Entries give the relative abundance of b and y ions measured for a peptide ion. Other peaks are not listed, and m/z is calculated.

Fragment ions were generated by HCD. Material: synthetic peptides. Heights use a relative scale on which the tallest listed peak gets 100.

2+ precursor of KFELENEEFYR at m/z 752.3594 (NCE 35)
* 175.119 = 37% (y1)
* 276.171 = 19% (b2)
* 338.182 = 12% (y2)
* 405.213 = 16% (b3)
* 485.251 = 31% (y3)
* 518.297 = 8% (b4)
* 614.293 = 31% (y4)
* 647.340 = 5% (b5)
* 743.336 = 22% (y5)
* 761.383 = 2% (b6)
* 857.379 = 66% (y6)
* 890.425 = 2% (b7)
* 986.421 = 73% (y7)
* 1019.468 = 5% (b8)
* 1099.505 = 83% (y8)
* 1166.536 = 3% (b9)
* 1228.548 = 100% (y9)
* 1375.616 = 67% (y10)

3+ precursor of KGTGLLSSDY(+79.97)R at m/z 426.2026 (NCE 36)
* 175.119 = 23% (y1)
* 186.124 = 5% (b2)
* 287.171 = 3% (b3)
* 310.607 = 2% (y4^2+)
* 344.193 = 11% (b4)
* 418.149 = 100% (y2)
* 457.277 = 58% (b5)
* 533.176 = 36% (y3)
* 570.361 = 11% (b6)
* 620.208 = 39% (y4)
* 707.240 = 47% (y5)
* 820.324 = 1% (y6)

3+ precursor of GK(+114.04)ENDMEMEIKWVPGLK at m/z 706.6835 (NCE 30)
* 147.113 = 23% (y1)
* 260.197 = 9% (y2)
* 300.167 = 33% (b2)
* 317.218 = 7% (y3)
* 414.271 = 100% (y4)
* 429.209 = 10% (b3)
* 470.803 = 7% (y8^2+)
* 513.340 = 14% (y5)
* 600.844 = 10% (y10^2+)
* 665.365 = 6% (y11^2+)
* 699.419 = 30% (y6)
* 730.886 = 13% (y12^2+)
* 788.399 = 15% (y13^2+)
* 827.514 = 20% (y7)
* 845.421 = 39% (y14^2+)
* 901.416 = 17% (b14^2+)
* 909.942 = 75% (y15^2+)
* 918.362 = 5% (b7)
* 940.598 = 12% (y8)
* 1069.641 = 13% (y9)
* 1178.445 = 6% (b9)
* 1200.681 = 7% (y10)
* 1329.724 = 5% (y11)

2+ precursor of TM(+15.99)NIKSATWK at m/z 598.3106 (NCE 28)
* 147.113 = 57% (y1)
* 249.090 = 42% (b2)
* 333.192 = 40% (y2)
* 363.133 = 33% (b3)
* 434.240 = 13% (y3)
* 474.269 = 29% (y8^2+)
* 476.217 = 36% (b4)
* 505.277 = 8% (y4)
* 547.787 = 37% (y9^2+)
* 592.309 = 48% (y5)
* 720.404 = 78% (y6)
* 762.381 = 11% (b7)
* 833.488 = 29% (y7)
* 863.429 = 30% (b8)
* 947.531 = 100% (y8)
* 1049.508 = 22% (b9)

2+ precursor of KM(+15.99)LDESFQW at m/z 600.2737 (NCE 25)
* 205.097 = 75% (y1)
* 276.138 = 14% (b2)
* 333.156 = 18% (y2)
* 360.665 = 2% (b6^2+)
* 389.222 = 5% (b3)
* 434.199 = 5% (b7^2+)
* 480.224 = 3% (y3)
* 504.249 = 7% (b4)
* 633.291 = 12% (b5)
* 720.323 = 42% (b6)
* 867.392 = 61% (b7)
* 995.450 = 100% (b8)

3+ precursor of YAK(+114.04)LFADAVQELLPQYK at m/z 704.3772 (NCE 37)
* 147.113 = 4% (y1)
* 235.108 = 5% (b2)
* 310.176 = 23% (y2)
* 438.235 = 5% (y3)
* 462.235 = 2% (b7^2+)
* 477.246 = 11% (b3)
* 497.753 = 2% (b8^2+)
* 535.287 = 100% (y4)
* 590.330 = 7% (b4)
* 648.372 = 16% (y5)
* 737.398 = 5% (b5)
* 761.456 = 9% (y6)
* 808.435 = 4% (b6)
* 890.498 = 10% (y7)
* 923.462 = 5% (b7)
* 994.499 = 12% (b8)
* 1018.557 = 6% (y8)
* 1093.568 = 3% (b9)

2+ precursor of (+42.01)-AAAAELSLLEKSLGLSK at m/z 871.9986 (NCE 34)
* 147.113 = 6% (y1)
* 185.092 = 52% (b2)
* 234.145 = 21% (y2)
* 256.129 = 100% (b3)
* 327.166 = 87% (b4)
* 347.229 = 5% (y3)
* 404.250 = 19% (y4)
* 456.209 = 62% (b5)
* 517.334 = 7% (y5)
* 544.340 = 2% (y10^2+)
* 569.293 = 16% (b6)
* 587.856 = 6% (y11^2+)
* 604.366 = 21% (y6)
* 644.398 = 10% (y12^2+)
* 656.325 = 8% (b7)
* 708.919 = 7% (y13^2+)
* 732.461 = 21% (y7)
* 744.438 = 7% (y14^2+)
* 769.409 = 2% (b8)
* 779.956 = 6% (y15^2+)
* 815.475 = 6% (y16^2+)
* 861.504 = 19% (y8)
* 882.493 = 4% (b9)
* 974.588 = 24% (y9)
* 1087.672 = 16% (y10)
* 1139.631 = 2% (b11)
* 1174.704 = 41% (y11)
* 1287.788 = 20% (y12)
* 1416.831 = 14% (y13)
* 1487.868 = 9% (y14)
* 1558.905 = 2% (y15)

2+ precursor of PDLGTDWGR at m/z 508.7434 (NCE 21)
* 175.119 = 2% (y1)
* 213.087 = 100% (b2)
* 232.140 = 5% (y2)
* 326.171 = 45% (b3)
* 383.193 = 7% (b4)
* 402.704 = 4% (y7^2+)
* 418.220 = 45% (y3)
* 484.240 = 7% (b5)
* 533.247 = 19% (y4)
* 599.267 = 30% (b6)
* 634.294 = 21% (y5)
* 691.316 = 92% (y6)
* 785.346 = 2% (b7)
* 804.400 = 90% (y7)
* 919.427 = 51% (y8)

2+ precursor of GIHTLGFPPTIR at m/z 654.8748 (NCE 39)
* 171.113 = 5% (b2)
* 175.119 = 54% (y1)
* 288.203 = 6% (y2)
* 290.166 = 74% (b6^2+)
* 308.172 = 61% (b3)
* 389.251 = 3% (y3)
* 409.219 = 29% (b4)
* 486.303 = 10% (y4)
* 511.277 = 2% (b10^2+)
* 522.303 = 6% (b5)
* 569.822 = 3% (y10^2+)
* 579.325 = 7% (b6)
* 583.356 = 75% (y5)
* 726.393 = 5% (b7)
* 730.425 = 19% (y6)
* 787.446 = 100% (y7)
* 900.530 = 73% (y8)
* 1001.578 = 84% (y9)
* 1138.637 = 4% (y10)

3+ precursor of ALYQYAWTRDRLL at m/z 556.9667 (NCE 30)
* 132.102 = 6% (y1)
* 185.128 = 15% (b2)
* 245.186 = 2% (y2)
* 401.287 = 5% (y3)
* 480.275 = 3% (y7^2+)
* 515.793 = 9% (y8^2+)
* 597.325 = 42% (y9^2+)
* 661.354 = 45% (y10^2+)
* 742.886 = 100% (y11^2+)
* 799.428 = 4% (y12^2+)